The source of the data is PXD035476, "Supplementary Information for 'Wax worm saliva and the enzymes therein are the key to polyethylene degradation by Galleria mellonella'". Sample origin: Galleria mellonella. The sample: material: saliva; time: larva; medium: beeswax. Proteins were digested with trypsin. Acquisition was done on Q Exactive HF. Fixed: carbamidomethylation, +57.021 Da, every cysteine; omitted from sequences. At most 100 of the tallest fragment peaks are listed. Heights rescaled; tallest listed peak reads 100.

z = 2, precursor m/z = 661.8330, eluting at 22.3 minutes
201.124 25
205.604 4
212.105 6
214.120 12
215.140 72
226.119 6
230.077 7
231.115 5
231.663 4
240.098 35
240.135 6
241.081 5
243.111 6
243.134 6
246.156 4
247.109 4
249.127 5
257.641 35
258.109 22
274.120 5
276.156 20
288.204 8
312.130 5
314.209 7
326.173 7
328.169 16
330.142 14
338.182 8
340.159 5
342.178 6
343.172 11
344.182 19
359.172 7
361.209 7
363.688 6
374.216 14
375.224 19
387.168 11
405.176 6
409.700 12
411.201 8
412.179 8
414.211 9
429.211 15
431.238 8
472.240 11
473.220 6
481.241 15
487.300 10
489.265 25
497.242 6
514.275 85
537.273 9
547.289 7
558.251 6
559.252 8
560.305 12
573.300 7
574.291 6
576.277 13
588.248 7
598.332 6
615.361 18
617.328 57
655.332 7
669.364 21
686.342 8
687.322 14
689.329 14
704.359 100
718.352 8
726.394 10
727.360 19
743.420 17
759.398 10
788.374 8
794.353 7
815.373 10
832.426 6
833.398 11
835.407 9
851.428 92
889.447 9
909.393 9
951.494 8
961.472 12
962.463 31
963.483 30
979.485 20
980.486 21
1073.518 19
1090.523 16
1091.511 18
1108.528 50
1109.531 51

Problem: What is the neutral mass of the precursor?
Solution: A neutral mass of 1321.651 Da follows from (m/z − 1.00728) × 2.

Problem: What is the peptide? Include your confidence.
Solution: TLEQFSGANVEK - 0.99

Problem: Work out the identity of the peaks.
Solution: 276.156 = y2, 375.224 = y3, 489.265 = y4, 560.305 = y5, 617.328 = y6, 704.359 = y7, 851.428 = y8, 979.485 = y9, 1108.528 = y10, 215.140 = b2, 344.182 = b3, 472.240 = b4, 686.342 = y7-H2O, 961.472 = y9-H2O, 962.463 = y9-NH3, 481.241 = y9-H2O^2+, 1090.523 = y10-H2O, 1091.511 = y10-NH3, 326.173 = b3-H2O, 214.120 = internal-NV, 240.098 = internal-EQ-H2O, 243.111 = internal-GAN, 243.134 = internal-LE, 258.109 = internal-EQ, 330.142 = internal-SGAN, 342.178 = internal-GANV, 387.168 = internal-EQF-H2O, 405.176 = internal-EQF, 980.486 = y9 isotope, 1109.531 = y10 isotope

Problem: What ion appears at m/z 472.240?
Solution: m/z 472.240 is labelled b4, which refers to the first 4 residues (TLEQ), charge 1+.

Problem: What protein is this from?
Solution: Thioredoxin (Trx2, A0A3G1T1C0), residues 86 to 97.

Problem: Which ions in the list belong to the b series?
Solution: b2, b3 and b4.

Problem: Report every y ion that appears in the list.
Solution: y2, y3, y4, y5, y6, y7, y8, y9 and y10.